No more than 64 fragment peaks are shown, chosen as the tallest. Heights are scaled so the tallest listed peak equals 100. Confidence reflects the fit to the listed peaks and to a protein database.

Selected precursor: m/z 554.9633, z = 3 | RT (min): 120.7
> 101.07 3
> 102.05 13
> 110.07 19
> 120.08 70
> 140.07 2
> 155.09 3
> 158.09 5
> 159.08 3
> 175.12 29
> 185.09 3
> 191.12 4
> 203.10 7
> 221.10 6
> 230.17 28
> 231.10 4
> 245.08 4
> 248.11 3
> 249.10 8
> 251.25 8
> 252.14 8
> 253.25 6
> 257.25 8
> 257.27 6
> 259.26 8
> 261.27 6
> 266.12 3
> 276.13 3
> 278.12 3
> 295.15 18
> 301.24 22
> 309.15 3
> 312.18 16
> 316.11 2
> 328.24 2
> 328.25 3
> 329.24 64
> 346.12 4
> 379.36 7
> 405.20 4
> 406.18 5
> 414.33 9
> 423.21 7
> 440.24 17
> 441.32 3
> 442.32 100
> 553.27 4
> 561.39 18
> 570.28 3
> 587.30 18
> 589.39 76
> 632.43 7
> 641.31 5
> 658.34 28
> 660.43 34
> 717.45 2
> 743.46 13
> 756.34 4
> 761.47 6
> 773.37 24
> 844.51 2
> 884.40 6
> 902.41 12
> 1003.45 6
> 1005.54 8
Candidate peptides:
  [TMT6plex]-VLFATEDAFQHR | 0.99
Formula: C73[13C]4H116N19[15N]O21 | Theoretical neutral mass: 1661.8728 Da | Cleavages seen: 11 of 11 | Protein match: Myosin I (MGAL_10B044592, A0A8B6F770) | Location: 316-327 | Precursor neutral mass: 1661.868 Da
Interpreted peaks:
immonium Q: 101.07
immonium E: 102.05
immonium H: 110.07
immonium F: 120.08
y1-NH3+: 158.09
y1+: 175.12
internal TE-CO: 203.10
cleaved tag: 230.17
internal TE: 231.10
internal ED: 245.08
internal QH: 266.12
internal FQ: 276.13
y2-NH3+: 295.15
a1+: 301.24
y2+: 312.18
internal EDA: 316.11
b1+: 329.24
internal TED: 346.12
a2+: 414.33
y3-NH3+: 423.21
y3+: 440.24
b2+: 442.32
a3+: 561.39
y4-NH3+: 570.28
y4+: 587.30
b3+: 589.39
a4+: 632.43
y5-NH3+: 641.31
y5+: 658.34
b4+: 660.43
b5-H2O+: 743.46
y6-NH3+: 756.34
b5+: 761.47
y6+: 773.37
y7-H2O+: 884.40
y7+: 902.41
y8+: 1003.45
b7+: 1005.54

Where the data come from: Sample source (organism): Mytilus galloprovincialis. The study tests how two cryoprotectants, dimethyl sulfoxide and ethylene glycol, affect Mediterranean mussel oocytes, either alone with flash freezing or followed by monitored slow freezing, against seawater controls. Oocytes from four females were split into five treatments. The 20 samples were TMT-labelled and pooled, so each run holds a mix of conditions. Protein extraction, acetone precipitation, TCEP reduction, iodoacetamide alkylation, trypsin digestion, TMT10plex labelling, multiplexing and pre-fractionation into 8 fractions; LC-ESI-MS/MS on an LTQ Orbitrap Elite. Experimental condition: material: oocytes; multiplexed conditions: seawater control, DMSO 1.5 M, ethylene glycol 1.5 M, each cryoprotectant with flash freezing or monitored slow freezing; fraction: 5. Enzymatic digestion was performed using trypsin. What were the spectra measured on? LTQ Orbitrap Elite.